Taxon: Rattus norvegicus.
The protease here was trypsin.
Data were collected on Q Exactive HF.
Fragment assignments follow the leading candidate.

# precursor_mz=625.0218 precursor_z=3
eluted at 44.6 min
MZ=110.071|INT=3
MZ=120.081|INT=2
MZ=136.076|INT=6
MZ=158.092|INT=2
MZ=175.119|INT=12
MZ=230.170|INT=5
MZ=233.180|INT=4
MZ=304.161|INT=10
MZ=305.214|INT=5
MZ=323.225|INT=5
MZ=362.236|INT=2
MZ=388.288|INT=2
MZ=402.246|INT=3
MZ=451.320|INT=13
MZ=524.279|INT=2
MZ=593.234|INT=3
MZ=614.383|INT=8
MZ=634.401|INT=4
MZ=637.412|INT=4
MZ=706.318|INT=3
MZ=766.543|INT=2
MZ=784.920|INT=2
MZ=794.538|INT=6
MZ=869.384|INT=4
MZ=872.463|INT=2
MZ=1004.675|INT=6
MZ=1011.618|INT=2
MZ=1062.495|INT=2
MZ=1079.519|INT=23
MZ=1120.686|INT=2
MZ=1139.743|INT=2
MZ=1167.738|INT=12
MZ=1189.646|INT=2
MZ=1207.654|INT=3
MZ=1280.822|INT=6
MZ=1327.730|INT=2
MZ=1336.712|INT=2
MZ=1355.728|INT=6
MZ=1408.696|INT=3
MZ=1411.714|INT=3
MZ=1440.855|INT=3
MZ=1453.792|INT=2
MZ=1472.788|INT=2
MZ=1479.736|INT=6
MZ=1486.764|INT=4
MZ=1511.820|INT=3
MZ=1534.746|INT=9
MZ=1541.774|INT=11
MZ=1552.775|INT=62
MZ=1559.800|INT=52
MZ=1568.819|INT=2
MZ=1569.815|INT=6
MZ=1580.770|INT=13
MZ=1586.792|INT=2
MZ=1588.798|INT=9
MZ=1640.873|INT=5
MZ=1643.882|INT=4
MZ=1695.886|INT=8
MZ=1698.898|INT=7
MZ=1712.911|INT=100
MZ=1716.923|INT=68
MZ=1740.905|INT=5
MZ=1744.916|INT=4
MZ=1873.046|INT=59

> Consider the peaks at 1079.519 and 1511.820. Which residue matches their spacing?
The peaks are 432.301 apart, matching lysine (K) with a TMTpro tag with residue mass 432.302.

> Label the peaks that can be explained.
ion	m/z
prec	1873.046
y8	1079.519
b5	1167.738
y1	175.119
y2	304.161
b4	1004.675
immonium Y	136.076
b6	1280.822
b2	794.538
tag ion	305.214
y6	869.384
b7	1440.855
y9	1511.820
y4	593.234
y5	706.318
a5	1139.743
y1-NH3	158.092
a2	766.543
y8-NH3	1062.495
b1	362.236

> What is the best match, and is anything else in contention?
1. (tmtpro)-GK(tmtpro)PLYIC(cam)EER (confident)

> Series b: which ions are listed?
b1, b2, b4, b5, b6 and b7.

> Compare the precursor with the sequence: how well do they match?
The error is +0.6 ppm, given a calculated m/z of 625.0214.

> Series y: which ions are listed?
y1, y2, y4, y5, y6, y8 and y9.